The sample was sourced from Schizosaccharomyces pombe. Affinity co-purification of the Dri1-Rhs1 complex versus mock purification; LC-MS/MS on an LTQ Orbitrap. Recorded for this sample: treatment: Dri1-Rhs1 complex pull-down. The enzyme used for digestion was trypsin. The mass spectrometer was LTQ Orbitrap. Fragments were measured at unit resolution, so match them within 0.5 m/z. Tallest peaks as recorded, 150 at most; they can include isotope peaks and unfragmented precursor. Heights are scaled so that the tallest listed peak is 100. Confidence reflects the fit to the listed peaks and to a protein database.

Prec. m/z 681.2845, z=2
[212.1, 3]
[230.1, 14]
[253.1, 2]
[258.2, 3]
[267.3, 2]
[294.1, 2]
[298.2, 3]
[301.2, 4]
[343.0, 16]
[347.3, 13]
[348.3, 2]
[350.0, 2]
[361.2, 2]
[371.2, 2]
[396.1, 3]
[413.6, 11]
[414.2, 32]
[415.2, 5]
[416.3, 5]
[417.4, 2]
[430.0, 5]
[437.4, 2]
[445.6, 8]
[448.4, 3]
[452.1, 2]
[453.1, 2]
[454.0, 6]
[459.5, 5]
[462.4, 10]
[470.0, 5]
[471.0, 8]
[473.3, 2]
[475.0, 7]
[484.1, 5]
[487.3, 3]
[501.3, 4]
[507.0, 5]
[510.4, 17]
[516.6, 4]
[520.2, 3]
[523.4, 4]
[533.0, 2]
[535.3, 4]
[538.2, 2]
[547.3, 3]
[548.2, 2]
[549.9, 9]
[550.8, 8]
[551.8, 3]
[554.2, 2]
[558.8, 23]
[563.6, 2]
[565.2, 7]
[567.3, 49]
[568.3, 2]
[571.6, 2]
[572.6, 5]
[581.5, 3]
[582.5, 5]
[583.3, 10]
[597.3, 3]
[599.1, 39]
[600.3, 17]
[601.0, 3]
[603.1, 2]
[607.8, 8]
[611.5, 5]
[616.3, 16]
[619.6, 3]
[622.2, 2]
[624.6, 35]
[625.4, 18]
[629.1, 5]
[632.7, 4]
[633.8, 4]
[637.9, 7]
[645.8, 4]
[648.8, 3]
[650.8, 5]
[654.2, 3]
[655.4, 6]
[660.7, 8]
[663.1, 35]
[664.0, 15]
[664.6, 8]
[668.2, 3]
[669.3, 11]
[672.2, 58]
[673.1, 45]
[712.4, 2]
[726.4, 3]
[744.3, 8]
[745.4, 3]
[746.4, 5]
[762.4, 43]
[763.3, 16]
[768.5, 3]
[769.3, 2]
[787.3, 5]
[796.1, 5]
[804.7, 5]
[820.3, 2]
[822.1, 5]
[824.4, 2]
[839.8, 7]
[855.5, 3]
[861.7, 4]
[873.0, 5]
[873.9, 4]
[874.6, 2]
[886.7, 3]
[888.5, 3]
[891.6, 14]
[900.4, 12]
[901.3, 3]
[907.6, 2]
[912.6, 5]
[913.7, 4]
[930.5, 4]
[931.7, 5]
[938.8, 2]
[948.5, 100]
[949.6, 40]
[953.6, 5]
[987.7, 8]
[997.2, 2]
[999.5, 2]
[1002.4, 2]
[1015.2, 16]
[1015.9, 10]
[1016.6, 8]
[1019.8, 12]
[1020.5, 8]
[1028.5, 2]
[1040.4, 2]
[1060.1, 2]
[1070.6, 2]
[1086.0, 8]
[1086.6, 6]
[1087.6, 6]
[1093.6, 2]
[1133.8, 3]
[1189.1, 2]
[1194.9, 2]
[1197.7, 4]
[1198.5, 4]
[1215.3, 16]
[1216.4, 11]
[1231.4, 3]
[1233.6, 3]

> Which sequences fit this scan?
[Acetyl]-ADNAGEYHDAEK - very high

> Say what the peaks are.
347.3 y3, 462.4 y4, 599.1 y5, 762.4 y6, 891.6 y7, 948.5 y8, 510.4 y9^2+, 567.3 y10^2+, 624.6 y11^2+, 343.0 b3, 414.2 b4, 900.4 b8, 1015.2 b9, 1215.3 b11, 258.2 y2-H2O, 930.5 y8-H2O, 396.1 b4-H2O, 583.3 b6-NH3, 672.2 p-H2O^2+, 415.2 b4 13C, 901.3 b8 13C, 949.6 y8 13C, 1216.4 b11 13C